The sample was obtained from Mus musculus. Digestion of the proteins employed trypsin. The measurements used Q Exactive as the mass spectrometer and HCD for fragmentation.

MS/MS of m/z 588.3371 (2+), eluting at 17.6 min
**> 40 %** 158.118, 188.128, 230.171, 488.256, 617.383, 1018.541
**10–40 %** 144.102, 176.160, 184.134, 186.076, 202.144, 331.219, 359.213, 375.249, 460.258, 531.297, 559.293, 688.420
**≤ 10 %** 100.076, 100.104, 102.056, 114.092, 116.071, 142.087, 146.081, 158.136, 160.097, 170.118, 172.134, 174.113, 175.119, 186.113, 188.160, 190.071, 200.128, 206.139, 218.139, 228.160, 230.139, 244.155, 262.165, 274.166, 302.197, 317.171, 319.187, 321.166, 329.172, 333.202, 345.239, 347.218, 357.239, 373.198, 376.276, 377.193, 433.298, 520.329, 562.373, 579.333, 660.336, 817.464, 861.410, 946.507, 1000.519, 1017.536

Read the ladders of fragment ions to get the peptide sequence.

The neutral mass calculated from the precursor m/z 588.3371 and charge 2+ is 1174.660 Da.

In the y series, reading runs from the C-terminus and begins at water plus a proton (19.018):
y1 376.276: +357.258 = K(+229.16)
y2 433.298: +57.022 = G
y3 520.329: +87.031 = S
y4 617.383: +97.054 = P
y5 688.420: +71.037 = A
y6 817.464: +129.044 = E
From the last y ion up to MH+: 358.20 = E with the terminal +229.16

Take a proton (1.007) as the start and read the b series from the N-terminus:
b1 359.213: +358.206 = E with the terminal +229.16
b2 488.256: +129.043 = E
b3 559.293: +71.037 = A

(tmt)-EEAPSGK(tmt), calculated mass 1174.660 Da, is the peptide that was matched.

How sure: 99%
Fragment ions:
102.06 imm E
230.17 whole tag
331.22 a1
359.21 b1
376.28 y1
433.30 y2
460.26 a2
488.26 b2
520.33 y3
531.30 a3
559.29 b3
579.33 precursor-H2O 2+
617.38 y4
688.42 y5
817.46 y6